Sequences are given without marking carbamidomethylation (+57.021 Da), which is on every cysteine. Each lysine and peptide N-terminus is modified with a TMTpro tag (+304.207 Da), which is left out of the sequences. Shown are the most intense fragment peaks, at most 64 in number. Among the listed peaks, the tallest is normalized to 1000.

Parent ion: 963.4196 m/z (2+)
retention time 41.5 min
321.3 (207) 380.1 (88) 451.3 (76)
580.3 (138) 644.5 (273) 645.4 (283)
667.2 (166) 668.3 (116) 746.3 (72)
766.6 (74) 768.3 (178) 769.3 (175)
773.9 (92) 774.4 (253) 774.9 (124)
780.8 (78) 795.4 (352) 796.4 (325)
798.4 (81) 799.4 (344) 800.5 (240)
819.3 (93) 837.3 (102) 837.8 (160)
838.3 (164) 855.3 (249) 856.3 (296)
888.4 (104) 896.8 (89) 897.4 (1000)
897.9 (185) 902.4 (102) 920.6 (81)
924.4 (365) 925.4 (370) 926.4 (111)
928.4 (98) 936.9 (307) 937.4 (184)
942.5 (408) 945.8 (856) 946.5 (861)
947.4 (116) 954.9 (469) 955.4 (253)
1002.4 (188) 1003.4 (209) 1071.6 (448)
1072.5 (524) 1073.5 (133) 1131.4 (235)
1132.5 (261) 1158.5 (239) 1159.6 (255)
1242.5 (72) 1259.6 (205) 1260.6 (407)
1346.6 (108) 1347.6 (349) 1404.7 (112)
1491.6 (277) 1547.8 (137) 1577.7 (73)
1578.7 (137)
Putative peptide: SCSGVEFSTSGSSNTD [90%]
Formula: C70[13C]7H121N19[15N]2O34S | Matched intensity: 25% | Bonds covered: 7 of 15 | Protein's organism: Homo sapiens | Neutral mass: 1924.825 Da | Termini: one end was not made by the enzyme
Fragment annotation: 580.3 (y6) | 667.2 (y7) | 768.3 (y8) | 855.3 (y9) | 1002.4 (y10) | 1131.4 (y11) | 795.4 (b5) | 924.4 (b6) | 1071.6 (b7) | 1158.5 (b8) | 1259.6 (b9) | 1346.6 (b10) | 1577.7 (b13) | 837.3 (y9-H2O) | 838.3 (y9-NH3) | 1242.5 (b9-NH3) | 954.9 (p-H2O++)

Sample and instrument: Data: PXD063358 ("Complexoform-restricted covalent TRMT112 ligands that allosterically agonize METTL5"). The biological source of the sample is Homo sapiens. Recorded for this sample: strain: Ramos; material: cells; extract: streptavidin enrichment of probe-labelled proteins (protein-directed ABPP); method: TMT multiplex, MS3, Orbitrap; multiplexed conditions: DMSO or competitors FWG-1A, FWG-1B, FWG-2A, FWG-2B (50 µM, 3 h) followed by alkyne probes FWG-3A, FWG-3B, FWG-4A, FWG-4B (10 µM, 1 h); fraction: 04. The proteins underwent trypsin digestion. These are CID spectra. MS2 resolution: low (0.5 m/z tolerance).